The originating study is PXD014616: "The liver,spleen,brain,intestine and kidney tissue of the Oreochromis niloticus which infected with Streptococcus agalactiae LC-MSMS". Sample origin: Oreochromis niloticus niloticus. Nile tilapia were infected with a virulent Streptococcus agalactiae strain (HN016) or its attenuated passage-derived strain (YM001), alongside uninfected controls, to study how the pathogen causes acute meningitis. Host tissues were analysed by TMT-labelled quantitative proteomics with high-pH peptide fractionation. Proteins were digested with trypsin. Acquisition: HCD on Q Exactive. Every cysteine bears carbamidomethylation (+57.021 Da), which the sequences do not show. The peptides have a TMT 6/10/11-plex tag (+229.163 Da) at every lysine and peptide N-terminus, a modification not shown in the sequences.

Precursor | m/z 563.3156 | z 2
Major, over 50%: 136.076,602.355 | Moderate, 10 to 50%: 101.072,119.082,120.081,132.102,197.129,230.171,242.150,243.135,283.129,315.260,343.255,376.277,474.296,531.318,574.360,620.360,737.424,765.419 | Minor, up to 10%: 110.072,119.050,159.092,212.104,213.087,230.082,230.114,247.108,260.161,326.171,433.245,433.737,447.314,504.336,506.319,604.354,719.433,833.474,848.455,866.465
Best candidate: IMGAYTQL
Est. probability: 99%
PTMs: only the fixed ones | Calculated mass: 1124.6103 Da | Error: +5.7 ppm | Intensity explained: 74% | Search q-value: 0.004 | Organism: Oreochromis niloticus | Precursor neutral mass: 1124.617 Da | Specificity: one end was not made by the enzyme
Interpreted peaks:
132.10	y1
260.16	y2
343.26	b1
474.30	b2
531.32	b3
602.36	b4
765.42	b5
866.47	b6
242.15	y2-H2O
243.14	y2-NH3
848.46	b6-H2O
315.26	a1
574.36	a4
737.42	a5
212.10	internal TQ-H2O
230.11	internal TQ
101.07	imm. Q
136.08	imm. Y
230.17	intact tag